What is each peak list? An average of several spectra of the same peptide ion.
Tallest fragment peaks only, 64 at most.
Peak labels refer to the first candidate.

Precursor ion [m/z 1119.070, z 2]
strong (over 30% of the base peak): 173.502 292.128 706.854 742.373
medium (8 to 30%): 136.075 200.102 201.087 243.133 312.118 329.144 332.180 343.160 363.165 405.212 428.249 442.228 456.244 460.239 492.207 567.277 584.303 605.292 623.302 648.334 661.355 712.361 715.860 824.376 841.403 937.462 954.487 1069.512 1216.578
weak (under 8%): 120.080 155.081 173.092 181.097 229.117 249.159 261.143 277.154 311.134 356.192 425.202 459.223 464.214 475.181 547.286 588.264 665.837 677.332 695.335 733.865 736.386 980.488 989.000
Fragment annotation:
mz,ion
261.14,y(2)
332.18,y(3)
460.24,y(4)
623.30,y(5)
736.39,y(6)
229.12,b(2)
343.16,b(3)
456.24,b(4)
584.30,b(5)
712.36,b(6)
841.40,b(7)
954.49,b(8)
1069.51,b(9)
1216.58,b(10)
243.13,y(2)-H2O
442.23,y(4)-H2O
605.29,y(5)-H2O
567.28,b(5)-NH3
695.34,b(6)-NH3
824.38,b(7)-NH3
937.46,b(8)-NH3
428.25,a(4)
311.13,QAE-H2O internal
329.14,QAE internal
356.19,NLQ internal
363.17,YQA internal
405.21,LYQ internal
492.21,YQAE internal
120.08,immonium F
136.08,immonium Y
Call: LDNLQQEIDFLTALYQAEL [0.99]
Chemical formula: C101H157N23O34; Calculated mass: 2236.1263 Da; Bond coverage: 14 of 18; Source protein: Keratin, type II cytoskeletal 1 (KRT1, P04264); Protein positions: 305-323; Species: Homo sapiens; Order not fixed by the main ion series: L1-D2, L11-A13, E18-L19

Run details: Taxon: Homo sapiens. Which fragmentation method? HCD.